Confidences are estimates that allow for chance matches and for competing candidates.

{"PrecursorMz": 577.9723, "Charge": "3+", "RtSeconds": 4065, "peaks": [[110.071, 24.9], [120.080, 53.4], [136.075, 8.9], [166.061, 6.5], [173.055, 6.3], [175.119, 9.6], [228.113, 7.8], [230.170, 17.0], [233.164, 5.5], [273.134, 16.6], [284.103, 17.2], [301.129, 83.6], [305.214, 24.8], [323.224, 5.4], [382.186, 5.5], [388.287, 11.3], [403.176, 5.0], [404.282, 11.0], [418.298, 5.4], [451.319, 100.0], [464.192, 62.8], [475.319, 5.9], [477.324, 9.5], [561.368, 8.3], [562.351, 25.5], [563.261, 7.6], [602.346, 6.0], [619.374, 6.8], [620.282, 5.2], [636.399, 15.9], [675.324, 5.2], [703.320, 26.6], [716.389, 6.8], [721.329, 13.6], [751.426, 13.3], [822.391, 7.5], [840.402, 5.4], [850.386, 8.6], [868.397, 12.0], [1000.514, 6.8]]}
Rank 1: YHYVGTFLDGQK[TMTpro]
Certainty: 99%
Formula: C75[13C]7H119N17[15N]2O22 | Monoisotopic mass: 1730.8953 Da | Precursor error: -0.1 ppm | Matched intensity: 78% | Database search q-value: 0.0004 | Protein: Peptidyl-prolyl cis-trans isomerase FKBP9 (Fkbp9, Q9Z247) | Protein's organism: Mus musculus | Measured neutral mass: 1730.895 Da | Order not shown by the fragments: Y1-H2, G10-Q11
Fragment assignments: imm(H) 110.071, imm(F) 120.080, imm(Y) 136.075, internal-DG 173.055, a2 273.134, b2 301.129, cleaved tag 305.214, y1 451.319, b3 464.192, y2-H2O 561.368, y2-NH3 562.351, b4 563.261, y3-NH3 619.374, b5 620.282, y3 636.399, b6-H2O 703.320, y10++ 716.389, b6 721.329, y4 751.426, a7 840.402, b7-H2O 850.386, b7 868.397

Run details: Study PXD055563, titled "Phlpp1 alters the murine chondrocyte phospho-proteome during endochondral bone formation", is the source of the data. The origin of the sample is Mus musculus. Sample details: material: chondrocytes; extract: total protein (unenriched); fraction: 09. Digested with trypsin. The data come from Orbitrap Fusion Lumos.